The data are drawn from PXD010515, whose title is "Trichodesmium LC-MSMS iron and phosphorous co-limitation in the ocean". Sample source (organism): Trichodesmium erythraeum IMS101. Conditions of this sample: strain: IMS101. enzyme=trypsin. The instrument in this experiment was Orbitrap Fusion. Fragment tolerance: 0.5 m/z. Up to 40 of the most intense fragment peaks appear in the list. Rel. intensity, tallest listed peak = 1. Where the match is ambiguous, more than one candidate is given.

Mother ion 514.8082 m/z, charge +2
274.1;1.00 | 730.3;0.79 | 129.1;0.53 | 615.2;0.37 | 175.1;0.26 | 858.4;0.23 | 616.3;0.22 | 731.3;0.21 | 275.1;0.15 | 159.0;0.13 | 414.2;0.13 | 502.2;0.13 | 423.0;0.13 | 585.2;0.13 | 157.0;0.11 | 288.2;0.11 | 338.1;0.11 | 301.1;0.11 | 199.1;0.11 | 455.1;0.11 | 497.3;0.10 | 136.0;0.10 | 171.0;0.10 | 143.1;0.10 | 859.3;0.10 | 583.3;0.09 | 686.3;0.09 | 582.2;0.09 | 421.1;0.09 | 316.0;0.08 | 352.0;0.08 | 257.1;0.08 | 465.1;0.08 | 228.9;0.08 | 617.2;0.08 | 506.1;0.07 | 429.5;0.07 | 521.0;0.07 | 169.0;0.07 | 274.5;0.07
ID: GLKDLLDVR
ID confidence: confident, 99%
Calculated monoisotopic mass: 1027.6026 Da; Bonds covered: 6 of 8; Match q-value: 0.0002; Protein: Glycine--tRNA ligase beta subunit (glyS, Q10WA6); Position in protein: 573-581; Observed mass: 1027.602 Da; Order taken from the database: G1-L2, L6-D7
Fragment ions:
143.1 → a2
157.0 → y1-H2O
171.0 → b2
175.1 → y1
257.1 → y2-NH3
274.1 → y2
414.2 → b4
429.5 → y7++
502.2 → y4
615.2 → y5
730.3 → y6
731.3 → y6 isotope
858.4 → y7
859.3 → y7 isotope